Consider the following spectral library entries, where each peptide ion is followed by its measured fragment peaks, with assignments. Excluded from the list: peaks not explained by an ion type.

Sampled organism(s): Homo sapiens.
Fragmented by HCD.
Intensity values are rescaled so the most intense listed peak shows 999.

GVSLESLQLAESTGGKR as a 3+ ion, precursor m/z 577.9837
129.1035	999	a2+
157.0986	387	b2+
173.1300	547	internal-SL-CO
175.1206	124	y1+
199.0735	47	internal-ES-H2O
201.1249	286	internal-SL
215.1414	42	internal-LE-CO
217.0834	42	internal-ES
226.1207	167	b3-H2O+
242.1520	106	internal-LQ
243.1348	53	internal-LE
244.1312	178	b3+
312.1584	117	internal-SLE-H2O
329.1850	108	internal-SLQ
330.1682	127	internal-SLE
339.2061	66	b4-H2O+
403.2149	37	y8++
417.2013	74	internal-SLES
417.2608	97	y4+
459.7586	54	y9++
514.7826	95	y10-H2O++
515.2783	185	y10-NH3++
518.3107	98	y5+
523.7881	103	y10++
580.3293	116	y11++
605.3418	348	y6+
615.3388	39	y12-NH3++
623.8469	315	y12++
679.3637	145	y13-H2O++
679.8618	167	y13-NH3++
688.3687	466	y13++
734.3859	454	y7+
744.9107	111	y14++
745.4182	115	y14++ iso1
787.4099	39	y8-H2O+
788.4279	427	y15++
796.4265	59	b8-H2O+
805.4236	856	y8+
918.5087	610	y9+
1029.5421	77	y10-NH3+
1046.5677	370	y10+
1159.6538	63	y11+
1246.6884	98	y12+
1375.7322	37	y13+
Confidence in the match: near certain

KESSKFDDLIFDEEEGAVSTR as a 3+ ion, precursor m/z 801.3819
120.0806	372	imm(F)
175.1185	128	y1+
201.1224	98	internal-DL-CO
229.1178	130	internal-DL
240.1335	119	b2-H2O+
241.0806	89	internal-EE-H2O
245.0751	151	internal-DE
259.0908	139	internal-EE
263.1024	240	internal-FD
344.1418	99	internal-DDL
363.1981	465	y3+
374.1178	83	internal-DEE
392.1430	112	internal-FDE
432.2123	102	b4+
462.2643	318	y4+
521.1848	104	internal-FDEE
525.7576	358	b9++
533.3043	185	y5+
582.3004	263	b10++
590.3234	999	y6+
713.3445	169	b12++
719.3625	727	y7+
777.8655	126	b13++
795.3774	99	precursor-H2O+++
795.7147	172	precursor-NH3+++
822.3931	136	b7+
830.3961	76	y8-H2O+
842.3837	103	b14++
848.4070	638	y8+
919.4109	90	b8-H2O+
937.4222	112	b8+
959.4472	131	y9-H2O+
977.4481	444	y9+
1050.5084	418	b9+
1092.4772	719	y10+
1163.5875	375	b10+
1221.5338	127	y11-H2O+
1239.5471	878	y11+
1310.6571	94	b11+
1352.6300	106	y12+
Confidence in the match: near certain

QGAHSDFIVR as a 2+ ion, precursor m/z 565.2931
110.0721	145	imm(H)
120.0812	24	imm(F)
158.0928	28	a2+
168.0775	79	b2-H2O+
175.1197	189	y1+
185.1657	48	internal-IV-CO
186.0881	33	b2+
209.1044	20	internal-AH
213.1604	20	internal-IV
239.1142	49	b3-H2O+
240.0984	22	b3-NH3+
257.1261	35	b3+
257.1619	45	y2-NH3+
274.1884	50	y2+
376.1751	30	b4-H2O+
377.1586	125	b4-NH3+
387.2723	33	y3+
428.2253	67	y7-H2O++
437.2343	182	y7++
463.7455	19	y8-H2O++
464.1906	45	b5-NH3+
472.7523	27	y8++
501.2626	55	y9++
534.3425	220	y4+
556.2882	658	precursor-H2O++
556.7828	999	precursor-NH3++
578.2352	52	b6-H2O+
579.2198	83	b6-NH3+
649.3693	144	y5+
718.3855	31	y6-H2O+
725.3014	28	b7-H2O+
726.2888	83	b7-NH3+
736.4014	462	y6+
838.3826	31	b8-H2O+
839.3745	69	b8-NH3+
873.4548	142	y7+
937.4643	30	b9-H2O+
938.4485	35	b9-NH3+
944.4972	68	y8+
1001.5211	22	y9+
Confidence in the match: near certain